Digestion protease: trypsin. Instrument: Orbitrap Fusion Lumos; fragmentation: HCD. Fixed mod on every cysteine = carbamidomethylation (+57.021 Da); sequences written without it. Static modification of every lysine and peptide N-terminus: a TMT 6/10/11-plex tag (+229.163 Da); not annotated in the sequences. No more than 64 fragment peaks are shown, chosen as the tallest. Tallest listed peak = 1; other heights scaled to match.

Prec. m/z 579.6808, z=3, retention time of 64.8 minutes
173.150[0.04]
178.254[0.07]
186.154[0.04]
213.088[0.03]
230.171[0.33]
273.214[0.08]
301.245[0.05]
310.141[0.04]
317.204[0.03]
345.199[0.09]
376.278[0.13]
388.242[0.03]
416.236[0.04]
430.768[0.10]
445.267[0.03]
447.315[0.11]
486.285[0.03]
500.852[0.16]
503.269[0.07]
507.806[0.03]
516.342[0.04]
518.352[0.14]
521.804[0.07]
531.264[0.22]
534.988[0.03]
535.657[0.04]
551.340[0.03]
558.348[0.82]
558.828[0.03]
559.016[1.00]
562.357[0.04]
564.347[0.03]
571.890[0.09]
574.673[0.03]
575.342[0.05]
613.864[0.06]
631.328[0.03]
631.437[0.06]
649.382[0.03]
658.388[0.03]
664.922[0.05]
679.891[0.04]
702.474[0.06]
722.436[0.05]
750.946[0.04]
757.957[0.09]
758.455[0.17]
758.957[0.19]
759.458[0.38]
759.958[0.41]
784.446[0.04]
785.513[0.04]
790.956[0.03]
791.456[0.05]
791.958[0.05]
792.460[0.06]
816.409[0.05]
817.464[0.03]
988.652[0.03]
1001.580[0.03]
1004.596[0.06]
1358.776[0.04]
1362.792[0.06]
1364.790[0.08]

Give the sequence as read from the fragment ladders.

The precursor, m/z 579.6808 with charge state 3+, has neutral mass 1736.021 Da.

With water plus a proton (19.018) as the starting point, the y ladder from the C-terminus reads:
y1 376.278: +357.260 = K(+229.16)
y2 447.315: +71.037 = A
y3 518.352: +71.037 = A
y4 631.437: +113.085 = L/I
y5 702.474: +71.037 = A
End of the y ladder to MH+: 1034.55 = a gap (residues unknown)

From the N-terminus, the b series, with one proton (1.007) as its origin:
b1 345.199: +344.192 = D with the terminal +229.16
b2 416.236: +71.037 = A
b3 531.264: +115.028 = D

b 531.264 plus y 702.474 differs from the neutral mass plus two protons by 504.30 = a mass that would fit K(+229.16) + M(+15.99)

Reading, N- to C-terminus: DAD<504.30>ALAAK (unresolved stretches are given as masses). Each L may be isoleucine.

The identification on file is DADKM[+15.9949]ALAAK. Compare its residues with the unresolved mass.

K[+229.1629]M[+15.9949] accounts for the 504.30 gap (calc. 504.293).
Its calculated mass is 1736.011 Da, and the precursor gives 1736.021.

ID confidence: confident
Matched peaks: 230.171: whole tag; 317.204: a1; 345.199: b1; 376.278: y1; 388.242: a2; 416.236: b2; 447.315: y2; 503.269: a3; 518.352: y3; 531.264: b3; 558.348: precursor-CH4SO(3+); 631.437: y4; 702.474: y5; 785.513: y6-CH4SO